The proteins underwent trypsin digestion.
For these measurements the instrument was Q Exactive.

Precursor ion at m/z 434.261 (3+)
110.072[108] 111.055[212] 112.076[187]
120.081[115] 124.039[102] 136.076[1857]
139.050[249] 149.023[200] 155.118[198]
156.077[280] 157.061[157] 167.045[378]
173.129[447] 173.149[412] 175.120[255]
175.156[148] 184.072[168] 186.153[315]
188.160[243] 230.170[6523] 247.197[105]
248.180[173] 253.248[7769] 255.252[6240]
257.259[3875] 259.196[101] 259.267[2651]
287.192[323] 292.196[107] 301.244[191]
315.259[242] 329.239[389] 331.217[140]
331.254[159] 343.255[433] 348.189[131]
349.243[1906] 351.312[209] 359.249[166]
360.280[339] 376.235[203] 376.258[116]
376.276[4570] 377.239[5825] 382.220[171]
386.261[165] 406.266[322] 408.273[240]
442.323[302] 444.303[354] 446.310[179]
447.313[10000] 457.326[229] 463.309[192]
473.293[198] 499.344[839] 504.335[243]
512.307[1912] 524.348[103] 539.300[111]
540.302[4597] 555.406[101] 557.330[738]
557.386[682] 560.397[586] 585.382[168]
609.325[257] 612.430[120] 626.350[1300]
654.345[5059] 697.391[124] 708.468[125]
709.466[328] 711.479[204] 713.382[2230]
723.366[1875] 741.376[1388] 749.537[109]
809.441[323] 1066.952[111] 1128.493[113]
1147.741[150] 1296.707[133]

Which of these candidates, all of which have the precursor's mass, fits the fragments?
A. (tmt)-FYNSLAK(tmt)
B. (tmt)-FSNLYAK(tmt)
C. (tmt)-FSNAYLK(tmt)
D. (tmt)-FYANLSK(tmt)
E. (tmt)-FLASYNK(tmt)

It's A: (tmt)-FYNSLAK(tmt).

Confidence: 0.98
Interpreted peaks: 120.08 [immonium F], 136.08 [immonium Y], 230.17 [cleaved tag], 349.24 [a1], 359.25 [y1-NH3], 376.28 [y1], 377.24 [b1], 447.31 [y2], 512.31 [a2], 540.30 [b2], 560.40 [y3], 626.35 [a3], 654.35 [b3], 713.38 [a4], 723.37 [b4-H2O], 741.38 [b4]